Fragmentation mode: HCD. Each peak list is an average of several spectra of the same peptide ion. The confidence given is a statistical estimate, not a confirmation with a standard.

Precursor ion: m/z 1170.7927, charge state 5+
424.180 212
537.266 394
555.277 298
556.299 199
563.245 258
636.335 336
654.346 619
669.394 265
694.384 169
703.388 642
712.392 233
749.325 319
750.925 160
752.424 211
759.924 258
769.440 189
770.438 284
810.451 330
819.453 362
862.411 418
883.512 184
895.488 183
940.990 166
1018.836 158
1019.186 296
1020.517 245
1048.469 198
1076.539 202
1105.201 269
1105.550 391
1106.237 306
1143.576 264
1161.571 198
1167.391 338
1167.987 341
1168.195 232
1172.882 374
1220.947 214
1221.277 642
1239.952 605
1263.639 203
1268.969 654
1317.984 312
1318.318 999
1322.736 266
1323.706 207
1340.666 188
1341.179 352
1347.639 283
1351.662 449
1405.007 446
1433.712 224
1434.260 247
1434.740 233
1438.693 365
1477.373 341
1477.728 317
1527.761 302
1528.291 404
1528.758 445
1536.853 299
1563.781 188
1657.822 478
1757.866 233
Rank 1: ESGPALVKPTQTLTLTC(cam)TFSGFSLSTAGMSVGWIRQPPGKALEWLADIWWDDK 0.90
Modifications: carbamidomethylation on C17; Elemental formula: C267H406N66O78S2; Monoisotopic mass: 5848.9273 Da; Share of listed intensity explained: 70%; Bonds covered: 23 of 52; Stretches of unproven order: E1-L6, K8-P9, T10-L13, F22-L24, S25-A27, G28-M29, S30-V31, G32-Q36, P37-E43, A46-D47, W50-K53
Ion assignments:
424.180 212 b5-H2O
537.266 394 b6-H2O
555.277 298 b6
556.299 199 n/a
563.245 258 y4
636.335 336 b7-H2O
654.346 619 b7
669.394 265 n/a
694.384 169 n/a
703.388 642 b14-H2O++
712.392 233 b14++
749.325 319 y5
750.925 160 n/a
752.424 211 n/a
759.924 258 b15-H2O++
769.440 189 n/a
770.438 284 n/a
810.451 330 b16-H2O++
819.453 362 b16++
862.411 418 y6
883.512 184 n/a
895.488 183 n/a
940.990 166 b18-H2O++
1018.836 158 y26+++
1019.186 296 y26+++ isotope
1020.517 245 y17++
1048.469 198 y8
1076.539 202 n/a
1105.201 269 y29+++
1105.550 391 y29+++ isotope
1106.237 306 n/a
1143.576 264 n/a
1161.571 198 y9
1167.391 338 prec-NH3^5
1167.987 341 n/a
1168.195 232 n/a
1172.882 374 n/a
1220.947 214 y32+++
1221.277 642 y32+++ isotope
1239.952 605 y33+++
1263.639 203 n/a
1268.969 654 y34+++
1317.984 312 y35+++
1318.318 999 y35+++ isotope
1322.736 266 b13
1323.706 207 n/a
1340.666 188 y22++
1341.179 352 y22++ isotope
1347.639 283 y10
1351.662 449 y36+++
1405.007 446 y37+++
1433.712 224 y24++
1434.260 247 n/a
1434.740 233 n/a
1438.693 365 y38+++
1477.373 341 n/a
1477.728 317 n/a
1527.761 302 y26++
1528.291 404 n/a
1528.758 445 n/a
1536.853 299 b15
1563.781 188 b44+++
1657.822 478 y44+++
1757.866 233 n/a